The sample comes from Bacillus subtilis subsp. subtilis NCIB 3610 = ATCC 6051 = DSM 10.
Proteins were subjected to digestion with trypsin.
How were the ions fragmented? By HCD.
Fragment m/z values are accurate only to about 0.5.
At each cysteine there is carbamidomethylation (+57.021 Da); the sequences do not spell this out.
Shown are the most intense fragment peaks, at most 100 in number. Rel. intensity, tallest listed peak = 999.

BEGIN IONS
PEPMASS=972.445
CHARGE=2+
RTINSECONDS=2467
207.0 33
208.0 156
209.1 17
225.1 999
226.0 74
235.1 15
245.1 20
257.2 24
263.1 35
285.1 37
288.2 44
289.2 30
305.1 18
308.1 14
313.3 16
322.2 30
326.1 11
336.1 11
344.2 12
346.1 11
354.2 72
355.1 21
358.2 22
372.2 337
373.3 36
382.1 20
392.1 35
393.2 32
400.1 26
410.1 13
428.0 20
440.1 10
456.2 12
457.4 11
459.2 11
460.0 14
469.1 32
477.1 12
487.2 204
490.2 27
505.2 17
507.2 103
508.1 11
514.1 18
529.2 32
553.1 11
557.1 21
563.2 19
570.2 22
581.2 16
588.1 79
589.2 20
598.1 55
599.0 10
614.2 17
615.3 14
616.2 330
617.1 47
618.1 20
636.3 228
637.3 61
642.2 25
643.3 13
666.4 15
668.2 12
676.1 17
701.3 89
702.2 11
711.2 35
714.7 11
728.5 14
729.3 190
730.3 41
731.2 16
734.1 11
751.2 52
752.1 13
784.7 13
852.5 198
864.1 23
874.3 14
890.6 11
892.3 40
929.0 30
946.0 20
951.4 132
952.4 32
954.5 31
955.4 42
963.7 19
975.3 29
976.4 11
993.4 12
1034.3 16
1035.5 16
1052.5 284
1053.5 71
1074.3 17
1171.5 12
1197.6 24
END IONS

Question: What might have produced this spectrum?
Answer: SHFDEIYTVTDENAFR
Estimated confidence: 0.99

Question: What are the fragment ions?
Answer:
  207.0 b2-H2O
  208.0 b2-NH3
  225.1 b2
  322.2 y2
  354.2 b3-H2O
  355.1 b3-H2O isotope
  372.2 b3
  373.3 b3 isotope
  469.1 b4-H2O
  487.2 b4
  490.2 y4-NH3
  507.2 y4
  508.1 y4 isotope
  588.1 a5
  598.1 b5-H2O
  599.0 b5-H2O isotope
  616.2 b5
  617.1 b5 isotope
  636.3 y5
  637.3 y5 isotope
  701.3 a6
  711.2 b6-H2O
  729.3 b6
  730.3 b6 isotope
  751.2 y6
  752.1 y6 isotope
  852.5 y7
  892.3 b7
  929.0 y15++
  951.4 y8
  952.4 y8 isotope
  975.3 b8-H2O
  976.4 b8-H2O isotope
  1052.5 y9
  1053.5 y9 isotope
  1197.6 y10-H2O